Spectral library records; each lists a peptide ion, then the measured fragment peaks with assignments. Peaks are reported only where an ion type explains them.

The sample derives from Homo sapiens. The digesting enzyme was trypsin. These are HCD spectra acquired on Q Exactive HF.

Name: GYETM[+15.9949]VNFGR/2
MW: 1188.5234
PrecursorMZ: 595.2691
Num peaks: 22
84.045 128 Imm-E-H2O
102.055 133 Imm-E
112.088 63 Imm-R-NH3
120.081 207 Imm-F
136.076 458 Imm-Y
175.119 318 y1
193.097 999 a2
221.092 344 b2
232.141 172 y2
249.092 50 internal TM[+15.9949]
350.137 61 b3
379.209 153 y3
476.225 58 y4-NH3
493.253 372 y4
592.321 348 y5
675.360 157 y6-CH4SO
739.354 145 y6
776.407 314 y7-CH4SO
840.401 279 y7
905.450 208 y8-CH4SO
951.434 53 y8-H2O
969.445 146 y8
Confidence: secure

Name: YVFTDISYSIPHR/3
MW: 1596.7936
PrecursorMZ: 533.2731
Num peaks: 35
110.072 22 Imm-H
120.081 222 Imm-F
136.076 999 Imm-Y
173.128 18 internal IS-CO
175.119 138 y1
201.124 84 internal IS
205.119 51 y3++
217.082 29 internal TD
219.149 31 internal VF-CO
221.129 93 internal FT-CO
223.108 25 internal SY-CO
229.118 18 internal DI
231.113 29 internal FT-H2O
235.120 34 internal PH
235.144 597 a2
247.144 22 internal VF
249.123 62 internal FT
251.103 24 internal SY
263.140 141 b2
312.178 39 y2
316.150 16 internal DIS
346.140 90 internal FTD-H2O
364.151 139 internal FTD
392.207 61 y3-NH3
409.230 531 y3
522.318 85 y4
609.347 241 y5
626.284 25 b5
772.411 204 y6
826.393 15 b7
841.432 40 y7-H2O
859.443 418 y7
972.526 80 y8
1087.550 132 y9
1188.600 36 y10
Confidence: secure

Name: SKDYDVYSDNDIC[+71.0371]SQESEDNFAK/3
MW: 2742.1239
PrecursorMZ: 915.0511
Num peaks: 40
216.099 70 internal SQ
218.150 127 y2
230.077 58 internal DN
345.104 70 internal DND
365.219 99 y3
394.124 87 internal DYD
432.135 175 internal SDND
479.263 272 y4
493.194 69 internal DYDV
494.227 114 b4
594.290 175 y5
609.251 155 b5
651.752 68 b11++
656.266 92 y11-NH3++
664.777 59 y11++
690.310 71 b6-H2O
708.320 405 b6
723.330 175 y6
810.362 671 y7
853.373 64 b7-H2O
871.381 286 b7
921.394 136 y8-H2O
939.406 538 y8
958.401 70 b8
1050.440 216 y9-NH3
1067.462 240 y9
1073.436 96 b9
1136.489 84 y10-H2O
1137.482 119 y10-NH3
1154.497 788 y10
1187.495 58 b10
1285.499 66 b11-NH3
1302.515 661 b11
1310.546 84 y11-H2O
1311.516 132 y11-NH3
1328.544 999 y11
1398.577 98 b12-NH3
1415.598 303 b12
1441.616 73 y12
1589.638 68 b13
Confidence: secure